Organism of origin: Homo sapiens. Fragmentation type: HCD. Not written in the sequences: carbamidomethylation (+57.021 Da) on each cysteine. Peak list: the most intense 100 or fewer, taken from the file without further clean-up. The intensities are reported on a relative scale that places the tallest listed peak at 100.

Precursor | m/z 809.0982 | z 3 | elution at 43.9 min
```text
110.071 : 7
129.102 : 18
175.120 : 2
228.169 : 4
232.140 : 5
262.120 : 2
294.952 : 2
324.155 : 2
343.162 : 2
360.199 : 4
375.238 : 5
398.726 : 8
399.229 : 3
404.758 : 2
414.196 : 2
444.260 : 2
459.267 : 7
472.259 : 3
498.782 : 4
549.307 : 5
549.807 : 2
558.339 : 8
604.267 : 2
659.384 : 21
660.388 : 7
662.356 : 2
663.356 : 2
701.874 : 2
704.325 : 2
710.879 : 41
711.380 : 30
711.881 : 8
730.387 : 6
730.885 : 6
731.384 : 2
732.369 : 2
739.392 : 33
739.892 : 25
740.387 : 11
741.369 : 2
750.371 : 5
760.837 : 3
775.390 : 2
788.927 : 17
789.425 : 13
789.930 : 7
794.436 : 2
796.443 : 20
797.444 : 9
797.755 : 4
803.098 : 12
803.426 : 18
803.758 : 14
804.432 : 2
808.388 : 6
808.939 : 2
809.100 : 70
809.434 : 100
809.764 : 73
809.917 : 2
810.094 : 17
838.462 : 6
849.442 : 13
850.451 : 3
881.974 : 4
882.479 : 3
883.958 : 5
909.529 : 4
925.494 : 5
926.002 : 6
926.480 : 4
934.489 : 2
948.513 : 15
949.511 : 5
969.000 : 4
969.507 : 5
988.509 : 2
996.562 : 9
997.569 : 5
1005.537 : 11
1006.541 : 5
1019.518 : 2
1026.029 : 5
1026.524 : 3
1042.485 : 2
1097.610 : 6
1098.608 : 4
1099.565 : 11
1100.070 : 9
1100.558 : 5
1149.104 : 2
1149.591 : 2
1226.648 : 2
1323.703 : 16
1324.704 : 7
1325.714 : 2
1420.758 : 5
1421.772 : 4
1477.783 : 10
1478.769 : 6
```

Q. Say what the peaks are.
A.
mz,ion
175.120,y1
232.140,y2
360.199,y3
459.267,y4
558.339,y5
659.384,y6
796.443,y7
398.726,y7++
909.529,y8
996.562,y9
498.782,y9++
1097.610,y10
549.307,y10++
1226.648,y11
1323.703,y12
662.356,y12++
1420.758,y13
710.879,y13++
1477.783,y14
739.392,y14++
788.927,y15++
838.462,y16++
881.974,y17++
925.494,y18++
969.000,y19++
1026.029,y20++
1099.565,y21++
1149.104,y22++
228.169,b2
375.238,b3
750.371,b7
849.442,b8
948.513,b9
1005.537,b10
883.958,b17++
934.489,b18++
701.874,y13-H2O++
730.387,y14-H2O++
472.259,b4-NH3
732.369,b7-H2O
988.509,b10-NH3
803.098,p-H2O+++
809.100,p+++
262.120,int(FN)
324.155,int(PPE)
110.071,imm H
399.229,y7++ M+1
549.807,y10++ M+1
660.388,y6 M+1
711.380,y13++ M+1
711.881,y13++ M+2
730.885,y14-H2O++ M+1
731.384,y14-H2O++ M+2
739.892,y14++ M+1
740.387,y14++ M+2
789.425,y15++ M+1
789.930,y15++ M+2
797.444,y7 M+1
803.426,p-H2O+++ M+1
803.758,p-H2O+++ M+2
809.434,p+++ M+1
809.764,p+++ M+2
810.094,p+++ M+3
850.451,b8 M+1
882.479,y17++ M+1
926.002,y18++ M+1
949.511,b9 M+1
969.507,y19++ M+1
997.569,y9 M+1
1006.541,b10 M+1
1026.524,y20++ M+1
1098.608,y10 M+1
1100.070,y21++ M+1
1324.704,y12 M+1
1325.714,y12 M+2
1421.772,y13 M+1

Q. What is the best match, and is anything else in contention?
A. {"KVFNSSSVVGPPETSLHTVVQGR": "99%"}

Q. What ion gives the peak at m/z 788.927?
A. It is y15++ at m/z 788.927: the last 15 residues (VGPPETSLHTVVQGR), charge 2+.

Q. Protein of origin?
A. F-box only protein 42 (FBXO42, Q6P3S6), residues 663 to 685.

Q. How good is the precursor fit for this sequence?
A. The deviation from the calculated m/z of 809.0993 is -1.4 ppm.